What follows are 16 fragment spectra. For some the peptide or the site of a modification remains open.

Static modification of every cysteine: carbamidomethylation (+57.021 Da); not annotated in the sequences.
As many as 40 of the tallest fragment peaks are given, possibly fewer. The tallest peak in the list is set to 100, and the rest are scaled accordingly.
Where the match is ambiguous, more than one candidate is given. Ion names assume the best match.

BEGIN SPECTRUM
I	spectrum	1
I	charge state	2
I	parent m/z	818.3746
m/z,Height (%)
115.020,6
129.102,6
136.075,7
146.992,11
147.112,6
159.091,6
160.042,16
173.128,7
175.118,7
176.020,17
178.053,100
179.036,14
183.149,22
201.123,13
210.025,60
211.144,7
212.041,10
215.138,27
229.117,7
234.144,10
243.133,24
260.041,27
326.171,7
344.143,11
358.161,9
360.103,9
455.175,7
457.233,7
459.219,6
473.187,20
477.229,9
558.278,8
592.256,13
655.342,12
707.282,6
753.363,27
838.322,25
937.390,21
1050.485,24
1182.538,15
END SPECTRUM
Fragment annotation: {"147.112": "y1 +K", "234.144": "y2 +S", "477.229": "y4 +Q[+0.9840]N", "592.256": "y5 +D", "707.282": "y6 +D", "838.322": "y7 +M", "937.390": "y8 +V", "243.133": "b2 +LE", "358.161": "b3 +D", "473.187": "b4 +D", "129.102": "y1-H2O", "459.219": "y4-H2O", "455.175": "b4-H2O", "215.138": "a2", "344.143": "int DDI", "360.103": "int EDD"}
Candidate sequences:
1) LEDDILVMDDQ[+0.9840]NSK: 55%
2) LEDDILVMDDQN[+0.9840]SK: 45%
These differ only in where the modification sits.

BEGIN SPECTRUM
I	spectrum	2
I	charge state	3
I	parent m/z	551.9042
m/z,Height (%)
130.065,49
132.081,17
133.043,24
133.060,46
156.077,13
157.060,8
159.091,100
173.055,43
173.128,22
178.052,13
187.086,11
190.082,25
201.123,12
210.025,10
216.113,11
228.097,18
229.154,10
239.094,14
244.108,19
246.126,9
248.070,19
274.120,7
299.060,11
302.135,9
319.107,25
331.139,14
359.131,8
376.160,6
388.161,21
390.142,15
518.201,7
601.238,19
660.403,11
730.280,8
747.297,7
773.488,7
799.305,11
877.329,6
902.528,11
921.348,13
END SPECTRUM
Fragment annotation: {"133.060": "y1 +N", "190.082": "y2 +G", "376.160": "y3 +W", "248.070": "b2 +SC", "319.107": "b3 +A", "390.142": "b4 +A", "518.201": "b6 +AG", "173.055": "y2-NH3", "359.131": "y3-NH3", "601.238": "b7-H2O", "730.280": "b8-H2O", "173.128": "int IS-CO", "201.123": "int IS", "216.113": "int GW-CO", "244.108": "int GW", "246.126": "int CL-CO", "274.120": "int CL", "331.139": "int SGW", "388.161": "int SGWG", "133.043": "immonium C(cam)", "159.091": "immonium W"}
Candidate sequences:
1) SCAAAGTECLISGWGN: 90%

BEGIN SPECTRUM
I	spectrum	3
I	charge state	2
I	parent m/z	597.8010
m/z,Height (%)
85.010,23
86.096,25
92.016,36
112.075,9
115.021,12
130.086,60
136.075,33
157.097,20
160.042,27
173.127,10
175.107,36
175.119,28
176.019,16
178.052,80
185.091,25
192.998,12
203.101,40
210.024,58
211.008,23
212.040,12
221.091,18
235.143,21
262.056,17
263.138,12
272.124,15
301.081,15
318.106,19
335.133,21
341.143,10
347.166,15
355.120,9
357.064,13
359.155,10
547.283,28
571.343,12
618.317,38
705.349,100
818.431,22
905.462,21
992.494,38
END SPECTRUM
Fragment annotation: {"175.119": "y1 +R", "347.166": "y3 +GD", "547.283": "y5 +SL", "618.317": "y6 +A", "705.349": "y7 +S", "818.431": "y8 +L", "992.494": "y10 +SS", "203.101": "b2 +TT", "185.091": "b2-H2O", "272.124": "b3-H2O", "359.155": "b4-H2O", "175.107": "a2", "86.096": "immonium L/I"}
Candidate sequences:
1) TTSSLSASLGDR: 99%

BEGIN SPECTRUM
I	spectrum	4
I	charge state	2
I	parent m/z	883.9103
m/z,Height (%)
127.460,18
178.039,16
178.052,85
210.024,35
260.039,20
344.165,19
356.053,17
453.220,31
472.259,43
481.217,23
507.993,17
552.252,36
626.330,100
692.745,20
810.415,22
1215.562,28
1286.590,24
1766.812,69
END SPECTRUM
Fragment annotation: {"472.259": "y4", "626.330": "y6 +PG", "810.415": "y8 +PS", "1215.562": "y13", "1286.590": "y14 +A", "481.217": "b5", "552.252": "b6 +A", "453.220": "a5", "1766.812": "p"}
Candidate sequences:
1) SQAGHAGSSSSPSPGPPMK: 90%

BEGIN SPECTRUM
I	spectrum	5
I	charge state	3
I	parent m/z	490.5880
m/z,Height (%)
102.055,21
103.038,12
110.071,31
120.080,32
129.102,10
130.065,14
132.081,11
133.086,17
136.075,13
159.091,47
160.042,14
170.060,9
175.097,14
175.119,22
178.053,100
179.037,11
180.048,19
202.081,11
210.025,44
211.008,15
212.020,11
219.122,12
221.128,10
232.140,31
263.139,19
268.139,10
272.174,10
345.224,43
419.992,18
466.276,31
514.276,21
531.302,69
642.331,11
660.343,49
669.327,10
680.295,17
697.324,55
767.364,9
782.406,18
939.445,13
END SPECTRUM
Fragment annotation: {"175.119": "y1 +R", "232.140": "y2 +G", "345.224": "y3 +I", "531.302": "y4 +W", "660.343": "y5 +E", "697.324": "b6", "939.445": "b8 +LE", "514.276": "y4-NH3", "642.331": "y5-H2O", "268.139": "b2-NH3", "680.295": "b6-NH3", "669.327": "a6", "102.055": "immonium E", "159.091": "immonium W"}
Candidate sequences:
1) QRPEQ[+0.9840]GLEWIGR: 80%
2) Q[+0.9840]RPEQGLEWIGR: 15%
These differ only in where the modification sits.

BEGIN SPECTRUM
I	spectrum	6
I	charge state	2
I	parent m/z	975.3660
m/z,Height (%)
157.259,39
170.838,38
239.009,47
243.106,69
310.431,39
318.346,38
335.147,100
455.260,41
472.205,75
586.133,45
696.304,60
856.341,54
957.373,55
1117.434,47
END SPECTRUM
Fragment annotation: {"335.147": "y2 +CR", "472.205": "y3 +H", "696.304": "y5 +SH", "856.341": "y6 +C", "957.373": "y7 +T", "243.106": "int NQ"}
Candidate sequences:
1) TSNQCNQCTCSHHCR: 90%

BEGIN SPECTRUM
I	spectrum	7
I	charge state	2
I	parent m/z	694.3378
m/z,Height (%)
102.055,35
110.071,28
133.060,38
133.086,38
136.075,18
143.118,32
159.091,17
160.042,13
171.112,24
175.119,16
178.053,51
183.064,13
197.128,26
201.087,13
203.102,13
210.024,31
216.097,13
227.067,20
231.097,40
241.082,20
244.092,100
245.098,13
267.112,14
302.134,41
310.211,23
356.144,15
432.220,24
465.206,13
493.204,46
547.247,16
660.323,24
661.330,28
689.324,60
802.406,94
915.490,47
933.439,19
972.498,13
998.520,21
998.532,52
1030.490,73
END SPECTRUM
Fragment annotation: {"175.119": "y1 +R", "432.220": "y3 +QE", "547.247": "y4 +D", "660.323": "y5 +I", "933.439": "y7 +SW", "1030.490": "y8 +P", "244.092": "b2 +DQ", "227.067": "b2-NH3", "216.097": "a2", "102.055": "immonium E", "159.091": "immonium W", "661.330": "y5+i"}
Candidate sequences:
1) DQLPSWIDQER isolated at M+1: 99%

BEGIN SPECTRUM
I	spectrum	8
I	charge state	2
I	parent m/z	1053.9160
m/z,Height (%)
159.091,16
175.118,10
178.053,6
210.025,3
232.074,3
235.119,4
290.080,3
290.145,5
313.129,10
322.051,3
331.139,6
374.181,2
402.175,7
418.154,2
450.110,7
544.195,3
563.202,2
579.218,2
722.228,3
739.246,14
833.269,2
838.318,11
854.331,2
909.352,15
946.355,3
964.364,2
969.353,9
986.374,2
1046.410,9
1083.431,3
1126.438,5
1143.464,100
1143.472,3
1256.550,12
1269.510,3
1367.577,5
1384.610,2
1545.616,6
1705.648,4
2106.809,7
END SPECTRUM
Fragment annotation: {"175.118": "y1 +R", "290.145": "y2 +D", "579.218": "y4 +CE", "739.246": "y5 +C", "838.318": "y6 +V", "909.352": "y7 +A", "1046.410": "y8 +H", "1143.464": "y9 +P", "1256.550": "y10 +L", "1545.616": "y12 +CQ[+0.9840]", "1705.648": "y13 +C", "331.139": "b3 +GSW", "402.175": "b4 +A", "964.364": "b8", "1269.510": "b11 +PHA", "1126.438": "y9-NH3", "1367.577": "y11-H2O", "313.129": "b3-H2O", "544.195": "b5-H2O", "833.269": "b7-H2O", "946.355": "b8-H2O", "374.181": "a4", "2106.809": "p", "232.074": "int AC", "235.119": "int PH", "290.080": "int CQ[+0.9840]", "418.154": "int WAC", "450.110": "int CCQ[+0.9840]", "159.091": "immonium W"}
Candidate sequences:
1) GSWACCQ[+0.9840]LPHAVCCEDR: 99%

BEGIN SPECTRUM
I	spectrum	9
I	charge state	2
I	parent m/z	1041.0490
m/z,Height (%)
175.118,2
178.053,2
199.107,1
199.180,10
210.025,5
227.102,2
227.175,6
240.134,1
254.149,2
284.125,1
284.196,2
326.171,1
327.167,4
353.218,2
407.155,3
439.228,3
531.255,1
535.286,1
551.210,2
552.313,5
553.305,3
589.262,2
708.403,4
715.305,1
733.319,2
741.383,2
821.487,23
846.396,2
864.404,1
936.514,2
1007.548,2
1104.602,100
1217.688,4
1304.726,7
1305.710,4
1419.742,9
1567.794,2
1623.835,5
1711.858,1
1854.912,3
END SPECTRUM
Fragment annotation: {"175.118": "y1 +R", "439.228": "y3 +YT", "552.313": "y4 +L", "708.403": "y6 +GV", "821.487": "y7 +L", "936.514": "y8 +D", "1007.548": "y9 +A", "1104.602": "y10 +P", "1217.688": "y11 +I", "1304.726": "y12 +S", "1419.742": "y13 +D", "1623.835": "y15 +GF", "1854.912": "y18 +GSS", "227.175": "b2 +II", "284.196": "b3 +G", "864.404": "b9", "535.286": "y4-NH3", "353.218": "b4-H2O", "846.396": "b9-H2O", "199.180": "a2", "284.125": "int PAD", "407.155": "int SGFD"}
Candidate sequences:
1) IIGSSGFDSIPADLGVLYTR: 99%

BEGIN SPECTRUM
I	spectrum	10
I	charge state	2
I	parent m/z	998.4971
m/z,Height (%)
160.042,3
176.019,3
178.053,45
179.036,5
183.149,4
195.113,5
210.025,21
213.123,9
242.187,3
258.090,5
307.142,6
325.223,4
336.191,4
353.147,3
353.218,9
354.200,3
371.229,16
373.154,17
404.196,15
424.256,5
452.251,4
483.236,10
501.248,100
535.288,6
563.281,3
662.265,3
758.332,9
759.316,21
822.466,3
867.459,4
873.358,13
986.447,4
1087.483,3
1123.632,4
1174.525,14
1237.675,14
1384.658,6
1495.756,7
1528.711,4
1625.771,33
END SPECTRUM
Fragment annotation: -
Candidate sequences: not identified

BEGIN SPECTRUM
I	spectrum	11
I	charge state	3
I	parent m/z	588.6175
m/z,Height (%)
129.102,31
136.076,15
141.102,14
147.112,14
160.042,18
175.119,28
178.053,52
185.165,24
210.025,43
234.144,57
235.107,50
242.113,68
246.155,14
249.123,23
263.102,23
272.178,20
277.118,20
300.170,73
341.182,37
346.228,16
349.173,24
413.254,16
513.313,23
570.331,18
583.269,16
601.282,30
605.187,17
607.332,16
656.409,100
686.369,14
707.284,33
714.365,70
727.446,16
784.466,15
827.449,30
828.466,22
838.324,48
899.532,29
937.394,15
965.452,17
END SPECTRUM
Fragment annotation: {"147.112": "y1 +K", "234.144": "y2 +S", "349.173": "y3 +N[+0.9840]", "707.284": "y6 +DDQ", "838.324": "y7 +M", "937.394": "y8 +V", "601.282": "b5", "714.365": "b6 +I", "827.449": "b7 +L", "129.102": "y1-H2O", "583.269": "b5-H2O", "686.369": "a6"}
Candidate sequences:
1) KLEDDILVMDDQN[+0.9840]SK: 95%

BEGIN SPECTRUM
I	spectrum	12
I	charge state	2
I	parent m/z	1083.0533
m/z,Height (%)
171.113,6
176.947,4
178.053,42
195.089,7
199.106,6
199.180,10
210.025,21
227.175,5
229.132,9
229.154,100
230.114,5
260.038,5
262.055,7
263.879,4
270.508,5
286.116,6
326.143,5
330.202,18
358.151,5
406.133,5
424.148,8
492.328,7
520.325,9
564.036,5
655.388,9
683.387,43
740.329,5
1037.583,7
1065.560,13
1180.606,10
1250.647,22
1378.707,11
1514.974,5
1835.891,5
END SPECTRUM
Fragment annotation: {"229.154": "y2 +PL", "330.202": "y3 +T", "227.175": "b2 +LL", "520.325": "b5 +VGH", "683.387": "b6 +Y", "1065.560": "b10", "1250.647": "b12 +NA", "1378.707": "b13 +Q", "1835.891": "b18", "199.180": "a2", "492.328": "a5", "655.388": "a6", "171.113": "int TP-CO", "195.089": "int GH", "199.106": "int TP", "230.114": "int QT", "286.116": "int NNG", "358.151": "int GHY"}
Candidate sequences:
1) LLVGHYPEGVNAQTNNGATPL: 90%

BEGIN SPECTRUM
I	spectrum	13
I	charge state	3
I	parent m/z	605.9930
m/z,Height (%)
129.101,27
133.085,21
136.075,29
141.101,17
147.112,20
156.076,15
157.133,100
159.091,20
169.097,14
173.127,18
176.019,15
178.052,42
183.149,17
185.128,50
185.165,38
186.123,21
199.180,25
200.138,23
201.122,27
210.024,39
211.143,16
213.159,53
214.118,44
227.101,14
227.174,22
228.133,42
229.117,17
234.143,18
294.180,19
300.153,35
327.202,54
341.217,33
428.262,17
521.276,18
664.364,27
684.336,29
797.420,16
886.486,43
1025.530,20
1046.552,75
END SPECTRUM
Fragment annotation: {"147.112": "y1 +K", "294.180": "y2 +F", "664.364": "y5 +QEI", "1046.552": "y9", "185.128": "b2 +LA", "129.101": "y1-H2O", "157.133": "a2"}
Candidate sequences:
1) LAISTHFPEVGQEIFK: 80%
2) something else: 20%

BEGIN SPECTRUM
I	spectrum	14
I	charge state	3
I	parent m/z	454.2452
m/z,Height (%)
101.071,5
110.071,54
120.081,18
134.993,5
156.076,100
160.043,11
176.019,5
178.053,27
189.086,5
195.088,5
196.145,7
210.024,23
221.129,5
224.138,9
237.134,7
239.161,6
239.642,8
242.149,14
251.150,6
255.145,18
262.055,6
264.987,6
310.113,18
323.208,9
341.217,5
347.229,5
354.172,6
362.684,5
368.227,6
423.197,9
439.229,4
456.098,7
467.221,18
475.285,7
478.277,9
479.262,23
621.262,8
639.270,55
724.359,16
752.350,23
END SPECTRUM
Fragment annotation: {"156.076": "y1 +H", "255.145": "y2 +V", "368.227": "y3 +L", "467.221": "b4", "639.270": "b6 +GD", "752.350": "b7 +I", "237.134": "y2-H2O", "478.277": "y4-H2O", "479.262": "y4-NH3", "621.262": "b6-H2O", "189.086": "a2", "439.229": "a4", "724.359": "a7", "195.088": "int HG", "242.149": "int IQ", "251.150": "int LH", "310.113": "int HGD", "341.217": "int QLV", "423.197": "int LHGD", "101.071": "immonium Q", "110.071": "immonium H"}
Candidate sequences:
1) DTLHGDIIQLVH: 99%

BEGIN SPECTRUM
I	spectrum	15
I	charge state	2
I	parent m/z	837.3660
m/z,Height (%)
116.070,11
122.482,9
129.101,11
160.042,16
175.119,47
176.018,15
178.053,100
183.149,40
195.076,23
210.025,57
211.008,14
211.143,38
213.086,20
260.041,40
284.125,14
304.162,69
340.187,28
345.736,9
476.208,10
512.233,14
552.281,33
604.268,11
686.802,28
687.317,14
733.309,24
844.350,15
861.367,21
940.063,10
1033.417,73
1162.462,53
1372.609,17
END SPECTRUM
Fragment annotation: {"175.119": "y1 +R", "304.162": "y2 +E", "476.208": "y4 +GD", "604.268": "y5 +Q", "733.309": "y6 +Q[+0.9840]", "861.367": "y7 +Q", "1033.417": "y9 +GD", "1162.462": "y10 +E", "1372.609": "y12 +PL", "686.802": "y12^2", "844.350": "y7-NH3", "213.086": "b2-H2O", "284.125": "b3-H2O", "183.149": "int PL-CO", "211.143": "int PL", "340.187": "int PLE", "512.233": "int PLEGD"}
Candidate sequences:
1) ETAPLEGDQQ[+0.9840]QGDER: 90%
2) ETAPLEGDQQQ[+0.9840]GDER: 5%
These differ only in where the modification sits.

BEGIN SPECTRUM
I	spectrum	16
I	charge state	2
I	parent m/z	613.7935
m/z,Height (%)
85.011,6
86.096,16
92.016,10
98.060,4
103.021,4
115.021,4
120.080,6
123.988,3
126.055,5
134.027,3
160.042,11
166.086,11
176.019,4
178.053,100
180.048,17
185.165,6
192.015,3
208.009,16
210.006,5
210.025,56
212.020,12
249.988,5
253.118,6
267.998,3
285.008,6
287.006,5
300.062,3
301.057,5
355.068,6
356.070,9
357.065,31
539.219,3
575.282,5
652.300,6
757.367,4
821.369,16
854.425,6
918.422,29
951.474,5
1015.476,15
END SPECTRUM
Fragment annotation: {"166.086": "y1 +F", "253.118": "y2 +S", "575.282": "y5 +PPQ", "652.300": "b6", "86.096": "immonium L/I", "120.080": "immonium F"}
Candidate sequences:
1) ISEGHQPPQSF: 60%
2) something else: 40%

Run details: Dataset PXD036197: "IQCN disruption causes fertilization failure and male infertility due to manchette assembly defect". The sample is from Mus musculus. Protein digestion was performed with trypsin. Source instrument: Q Exactive HF. The software merged each recognised isotope cluster into one peak at charge 1.